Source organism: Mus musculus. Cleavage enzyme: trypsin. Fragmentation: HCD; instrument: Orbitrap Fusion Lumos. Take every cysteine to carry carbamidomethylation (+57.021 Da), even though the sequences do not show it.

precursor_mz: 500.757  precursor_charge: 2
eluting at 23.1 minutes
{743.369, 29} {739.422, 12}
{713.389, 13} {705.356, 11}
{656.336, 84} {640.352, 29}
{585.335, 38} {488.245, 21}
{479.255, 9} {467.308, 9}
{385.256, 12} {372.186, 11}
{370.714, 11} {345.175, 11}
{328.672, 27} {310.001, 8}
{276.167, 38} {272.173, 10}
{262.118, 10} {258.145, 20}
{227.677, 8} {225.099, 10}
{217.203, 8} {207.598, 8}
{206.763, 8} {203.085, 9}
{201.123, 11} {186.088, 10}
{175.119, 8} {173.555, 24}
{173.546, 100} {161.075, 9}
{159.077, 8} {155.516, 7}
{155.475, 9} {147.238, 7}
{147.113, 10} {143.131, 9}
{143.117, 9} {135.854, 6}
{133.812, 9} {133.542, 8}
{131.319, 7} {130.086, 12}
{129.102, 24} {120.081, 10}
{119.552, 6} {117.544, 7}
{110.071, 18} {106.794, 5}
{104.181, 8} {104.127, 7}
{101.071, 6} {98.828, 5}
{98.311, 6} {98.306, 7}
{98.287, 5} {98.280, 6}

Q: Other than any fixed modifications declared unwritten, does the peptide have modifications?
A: Negative.

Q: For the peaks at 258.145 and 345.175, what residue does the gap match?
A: Subtraction gives 87.030, which matches the residue mass of serine (S) (87.032).

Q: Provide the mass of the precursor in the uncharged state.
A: It is 999.499 Da, since (m/z − 1.00728) × 2 gives that value.

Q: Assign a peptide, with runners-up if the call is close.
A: SGLSPAPDTR
Assignment confidence: secure, 99%

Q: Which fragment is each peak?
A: {"y1": 175.119, "b3": 258.145, "y2": 276.167, "y6(2+)": 328.672, "b4": 345.175, "y7(2+)": 372.186, "y4": 488.245, "y6": 656.336, "y7": 743.369}